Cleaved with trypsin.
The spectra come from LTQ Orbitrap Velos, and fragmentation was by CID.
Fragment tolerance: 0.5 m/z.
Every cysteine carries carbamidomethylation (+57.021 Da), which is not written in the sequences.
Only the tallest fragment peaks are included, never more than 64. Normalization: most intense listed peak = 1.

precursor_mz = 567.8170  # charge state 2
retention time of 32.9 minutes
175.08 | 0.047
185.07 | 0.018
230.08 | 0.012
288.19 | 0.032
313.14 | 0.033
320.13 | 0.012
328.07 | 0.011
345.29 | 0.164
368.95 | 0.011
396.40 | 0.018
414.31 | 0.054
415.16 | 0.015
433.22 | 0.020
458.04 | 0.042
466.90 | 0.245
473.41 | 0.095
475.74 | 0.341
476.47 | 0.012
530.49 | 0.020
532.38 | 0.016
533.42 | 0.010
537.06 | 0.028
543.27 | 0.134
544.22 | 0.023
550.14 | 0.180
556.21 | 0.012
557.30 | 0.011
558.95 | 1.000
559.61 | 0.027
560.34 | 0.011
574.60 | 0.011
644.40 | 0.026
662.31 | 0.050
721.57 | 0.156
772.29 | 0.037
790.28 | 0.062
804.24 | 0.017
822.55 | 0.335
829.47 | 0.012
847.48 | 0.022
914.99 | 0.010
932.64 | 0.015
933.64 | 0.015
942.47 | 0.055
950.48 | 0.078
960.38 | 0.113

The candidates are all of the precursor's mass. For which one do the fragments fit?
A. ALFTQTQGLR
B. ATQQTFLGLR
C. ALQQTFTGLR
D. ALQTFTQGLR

ALQTFTQGLR, candidate D.

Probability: 99%
Peak labels: 175.08 y1, 288.19 y2, 313.14 b3, 345.29 y3, 414.31 b4, 415.16 b4 iso1, 466.90 y8-H2O 2+, 473.41 y4, 475.74 y8 2+, 543.27 b5-H2O, 558.95 precursor-H2O 2+, 644.40 b6-H2O, 662.31 b6, 721.57 y6, 772.29 b7-H2O, 790.28 b7, 822.55 y7, 847.48 b8, 942.47 b9-H2O, 950.48 y8, 960.38 b9